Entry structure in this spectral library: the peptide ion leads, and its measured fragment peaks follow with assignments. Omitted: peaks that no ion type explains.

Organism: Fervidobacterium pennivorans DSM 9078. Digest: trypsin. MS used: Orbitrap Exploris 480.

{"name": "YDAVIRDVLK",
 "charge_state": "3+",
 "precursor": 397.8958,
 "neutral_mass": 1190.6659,
 "data": [[129.102,189,"y1-H2O"],[130.086,84,"y1-NH3"],[136.076,1000,"Y immonium"],[147.113,106,"y1"],[159.076,19,"int(DA-CO)"],[187.070,11,"int(DA)"],[251.103,21,"a2"],[260.198,19,"y2"],[279.098,18,"b2"],[286.139,10,"int(DAV)"],[359.264,11,"y3"],[372.242,12,"y6^2"],[421.778,11,"y7^2"],[457.297,27,"y8^2"],[514.811,31,"y9^2"],[743.474,22,"y6"],[842.555,15,"y7"]]}
ID confidence: confident

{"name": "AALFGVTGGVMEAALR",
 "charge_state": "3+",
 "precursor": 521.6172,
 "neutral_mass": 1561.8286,
 "data": [[120.081,863,"F immonium"],[129.102,441,"int(GV-CO)"],[143.081,222,"b2"],[157.097,72,"int(GV)"],[158.093,61,"y1-NH3"],[159.076,87,"int(TG)"],[173.129,70,"int(VT-CO)"],[175.119,448,"y1"],[183.113,57,"int(VT-H2O)"],[201.123,176,"int(VT)"],[205.097,130,"int(FG)"],[214.119,69,"int(GGV)"],[216.098,129,"int(TGG)"],[233.095,127,"int(ME-CO)"],[233.165,142,"int(LF-CO)"],[256.165,223,"b3"],[258.146,64,"int(GVT)"],[261.090,144,"int(ME)"],[261.158,146,"int(LF)"],[271.177,73,"y2-NH3"],[288.203,129,"y2"],[304.165,60,"int(FGV)"],[318.181,65,"int(LFG)"],[345.683,62,"y6^2"],[359.240,251,"y3"],[417.253,97,"int(LFGV)"],[430.277,758,"y4"],[460.253,56,"b5"],[531.325,58,"a6"],[541.306,91,"b6-H2O"],[559.320,998,"b6"],[690.359,1000,"y6"],[774.416,114,"b9"],[789.431,83,"y7"],[846.453,185,"y8"],[873.490,101,"b10"],[903.470,299,"y9"],[1004.517,299,"b11"]]}
ID confidence: confident